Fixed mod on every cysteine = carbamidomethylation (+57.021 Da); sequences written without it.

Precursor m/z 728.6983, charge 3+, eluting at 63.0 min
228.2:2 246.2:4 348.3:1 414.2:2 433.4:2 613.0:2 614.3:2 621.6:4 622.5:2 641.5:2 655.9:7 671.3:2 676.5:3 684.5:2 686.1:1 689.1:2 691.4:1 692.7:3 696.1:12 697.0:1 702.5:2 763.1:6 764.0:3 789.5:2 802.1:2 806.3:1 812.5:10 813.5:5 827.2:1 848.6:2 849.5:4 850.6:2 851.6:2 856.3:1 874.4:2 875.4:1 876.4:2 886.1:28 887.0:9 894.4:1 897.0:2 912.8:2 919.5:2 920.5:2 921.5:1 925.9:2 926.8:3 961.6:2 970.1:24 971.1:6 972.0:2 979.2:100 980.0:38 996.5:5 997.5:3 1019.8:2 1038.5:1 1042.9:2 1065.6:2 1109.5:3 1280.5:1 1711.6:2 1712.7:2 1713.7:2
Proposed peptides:
* VKWFVVDEFDRCLEDVK, high, 99%
Modified residues: only the fixed ones
Error: +0.4 ppm
Matched intensity: 55%
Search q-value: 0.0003
Taxon: Trypanosoma cruzi
Measured neutral mass: 2183.073 Da
Peak annotations:
979.2,y15^2+
886.1,y14^2+
970.1,b15^2+ or y15-H2O^2+
696.1,y16^3+
812.5,y13^2+
655.9,y10^2+
763.1,y12^2+
246.2,y2
912.8,b14^2+
414.2,b3
1019.8,b16^2+

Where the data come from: This one is from Trypanosoma cruzi Dm28c. The sample: strain: Dm28c; treatment: pull-down bait TcSub2. Digestion of the proteins employed trypsin. Run on LTQ Orbitrap XL ETD. Low-resolution MS/MS; allow 0.5 m/z on fragment masses.